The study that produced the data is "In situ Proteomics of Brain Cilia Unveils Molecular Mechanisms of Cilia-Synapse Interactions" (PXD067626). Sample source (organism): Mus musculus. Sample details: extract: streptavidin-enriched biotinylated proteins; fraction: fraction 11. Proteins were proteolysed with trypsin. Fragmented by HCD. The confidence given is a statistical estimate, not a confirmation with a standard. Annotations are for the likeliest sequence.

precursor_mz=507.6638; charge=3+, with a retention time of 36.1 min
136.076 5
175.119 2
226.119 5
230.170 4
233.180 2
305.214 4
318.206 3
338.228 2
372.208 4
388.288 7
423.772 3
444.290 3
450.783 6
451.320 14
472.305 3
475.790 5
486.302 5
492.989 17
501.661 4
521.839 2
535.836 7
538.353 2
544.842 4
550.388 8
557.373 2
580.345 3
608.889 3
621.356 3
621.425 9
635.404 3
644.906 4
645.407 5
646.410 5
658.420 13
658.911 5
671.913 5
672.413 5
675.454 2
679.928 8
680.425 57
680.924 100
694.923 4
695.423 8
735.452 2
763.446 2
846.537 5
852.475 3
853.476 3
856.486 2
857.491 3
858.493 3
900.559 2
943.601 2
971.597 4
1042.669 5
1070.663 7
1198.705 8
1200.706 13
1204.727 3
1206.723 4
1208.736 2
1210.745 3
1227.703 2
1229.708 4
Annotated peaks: 451.320 [y1], 550.388 [y2], 621.425 [y3], 846.537 [y5], 423.772 [y5^2+], 675.454 [b3], 338.228 [b3^2+], 900.559 [b5], 450.783 [b5^2+], 971.597 [b6], 486.302 [b6^2+], 1070.663 [b7], 535.836 [b7^2+], 557.373 [b2-NH3], 658.420 [b3-NH3], 943.601 [a6], 1042.669 [a7], 501.661 [prec-H2O^3+], 305.214 [whole tag]
Interpretation: (+304.21)-RLTPQAVK(+304.21), high, 90%
Modifications: a TMTpro tag on the N-terminus and a TMTpro tag on K8
Precursor error: +0.0 ppm
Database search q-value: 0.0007
From protein: Eukaryotic translation initiation factor 2 subunit 1 (Eif2s1, Q6ZWX6)
Location: 183-190
Taxon: Mus musculus
Order not shown by the fragments: R1-T3, P4-Q5